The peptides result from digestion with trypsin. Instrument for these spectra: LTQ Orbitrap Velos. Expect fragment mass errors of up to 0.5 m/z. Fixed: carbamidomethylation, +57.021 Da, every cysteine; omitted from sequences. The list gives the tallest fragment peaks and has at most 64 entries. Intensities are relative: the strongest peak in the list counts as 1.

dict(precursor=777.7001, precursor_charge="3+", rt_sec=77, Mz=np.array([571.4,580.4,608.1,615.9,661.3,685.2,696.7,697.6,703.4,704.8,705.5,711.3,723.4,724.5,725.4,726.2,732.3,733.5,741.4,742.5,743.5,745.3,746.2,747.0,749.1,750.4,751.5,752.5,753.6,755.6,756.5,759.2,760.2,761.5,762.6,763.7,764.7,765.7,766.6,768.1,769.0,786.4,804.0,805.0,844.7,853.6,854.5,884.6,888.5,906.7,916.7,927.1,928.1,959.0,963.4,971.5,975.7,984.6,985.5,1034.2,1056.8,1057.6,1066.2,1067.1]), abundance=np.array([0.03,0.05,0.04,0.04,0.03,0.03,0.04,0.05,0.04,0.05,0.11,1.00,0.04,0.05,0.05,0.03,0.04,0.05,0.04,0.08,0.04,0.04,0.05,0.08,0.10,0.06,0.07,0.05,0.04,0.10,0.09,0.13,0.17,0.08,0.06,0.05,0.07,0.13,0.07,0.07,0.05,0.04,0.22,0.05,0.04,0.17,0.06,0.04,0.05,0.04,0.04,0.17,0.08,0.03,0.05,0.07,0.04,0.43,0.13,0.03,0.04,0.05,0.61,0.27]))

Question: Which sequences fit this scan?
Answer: SLYDM[Oxidation]VDVNVYQENIFHTK (high)

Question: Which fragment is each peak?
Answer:
m/z 759.2: y6
m/z 888.5: y7
m/z 804.0: y13^2+
m/z 853.6: y14^2+
m/z 927.1: y15^2+
m/z 984.6: y16^2+
m/z 1066.2: y17^2+
m/z 711.3: y17^3+
m/z 749.1: y18^3+
m/z 725.4: b6

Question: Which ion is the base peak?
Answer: At m/z 711.3: y17^3+, corresponding to the last 17 residues (YDMVDVNVYQENIFHTK), charge 3+.

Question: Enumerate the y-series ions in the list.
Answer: y6, y7, y13, y14, y15, y16, y17 and y18.

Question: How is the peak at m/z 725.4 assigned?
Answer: That peak, m/z 725.4, is b6: the first 6 residues (SLYDMV), charge 1+.